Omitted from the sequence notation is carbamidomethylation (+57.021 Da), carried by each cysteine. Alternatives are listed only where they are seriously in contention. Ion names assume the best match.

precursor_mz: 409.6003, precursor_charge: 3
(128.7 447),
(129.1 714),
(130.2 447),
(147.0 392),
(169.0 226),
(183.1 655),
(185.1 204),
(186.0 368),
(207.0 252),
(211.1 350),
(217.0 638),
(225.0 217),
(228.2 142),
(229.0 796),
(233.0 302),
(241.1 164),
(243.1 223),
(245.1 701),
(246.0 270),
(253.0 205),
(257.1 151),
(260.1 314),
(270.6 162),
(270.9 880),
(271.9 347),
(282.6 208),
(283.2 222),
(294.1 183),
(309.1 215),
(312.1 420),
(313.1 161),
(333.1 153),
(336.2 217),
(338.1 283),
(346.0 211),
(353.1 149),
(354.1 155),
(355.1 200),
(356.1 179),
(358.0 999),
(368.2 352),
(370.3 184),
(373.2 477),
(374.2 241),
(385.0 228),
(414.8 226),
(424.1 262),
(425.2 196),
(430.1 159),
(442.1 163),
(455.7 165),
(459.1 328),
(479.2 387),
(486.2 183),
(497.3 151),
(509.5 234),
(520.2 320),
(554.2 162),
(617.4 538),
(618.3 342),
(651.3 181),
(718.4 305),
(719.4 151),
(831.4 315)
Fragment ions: y1 +K 147.0, y2 +L 260.1, y3 +L 373.2, y4 +F 520.2, y5 +P 617.4, y5++ 309.1, y6 +T 718.4, y7 +I 831.4, y9+++ +KP 353.1, b7++ 354.1, y1-H2O 129.1, y2-NH3 243.1, y6 M+1 719.4
Possible peptides:
* IGKPITPFLLK 0.99
PTMs: none
Calculated mass: 1225.7798 Da
Error: -0.6 ppm
Share of listed intensity explained: 22%
Bonds covered: 8 of 10
Order not fixed by the main ion series: I1-G2, K3-P4

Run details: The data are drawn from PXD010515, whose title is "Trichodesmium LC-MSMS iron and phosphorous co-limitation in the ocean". The biological material was derived from Trichodesmium erythraeum IMS101. Trichodesmium erythraeum IMS101 was grown under replete, iron-limited, phosphorus-limited and Fe/P co-limited conditions. Cell lines had been selected under 380 or 750 ppm CO2 for about 7 years. The study compares label-free proteomes across nutrient and CO2 treatments with three biological replicates each. The sample was digested using trypsin. MS instrument: Orbitrap Fusion. Fragment masses are of low resolution, good to about 0.5 m/z.